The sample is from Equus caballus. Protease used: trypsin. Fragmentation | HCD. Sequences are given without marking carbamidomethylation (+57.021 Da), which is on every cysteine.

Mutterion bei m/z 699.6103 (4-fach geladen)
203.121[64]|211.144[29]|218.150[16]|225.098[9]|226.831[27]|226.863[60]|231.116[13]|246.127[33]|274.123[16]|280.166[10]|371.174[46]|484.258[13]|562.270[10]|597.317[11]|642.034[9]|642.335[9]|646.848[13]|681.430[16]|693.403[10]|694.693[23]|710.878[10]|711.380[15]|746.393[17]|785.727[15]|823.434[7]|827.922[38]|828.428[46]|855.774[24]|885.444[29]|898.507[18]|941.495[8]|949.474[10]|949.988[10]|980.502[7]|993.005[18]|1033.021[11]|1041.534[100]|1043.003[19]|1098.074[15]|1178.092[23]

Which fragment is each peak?
ion	m/z
a2	203.121
PI internal	211.144
b2	231.116
IC-CO internal	246.127
IC internal	274.123
PIC internal	371.174
PICL internal	484.258
y5	562.270
y11²⁺	597.317
y12²⁺	646.848
y19³⁺	694.693
y13²⁺	710.878
y13²⁺ iso1	711.380
y14²⁺	746.393
y21³⁺	785.727
y22³⁺	823.434
y15²⁺	827.922
y15²⁺ iso1	828.428
y23³⁺	855.774
y16²⁺	885.444
y17²⁺	949.474
y9	980.502
y18²⁺	993.005
y19-NH3²⁺	1033.021
y19²⁺	1041.534
y20²⁺	1098.074
y21²⁺	1178.092

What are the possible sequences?
1. VMPICLPSKDYAQVGRVGYVSGWGR (confident)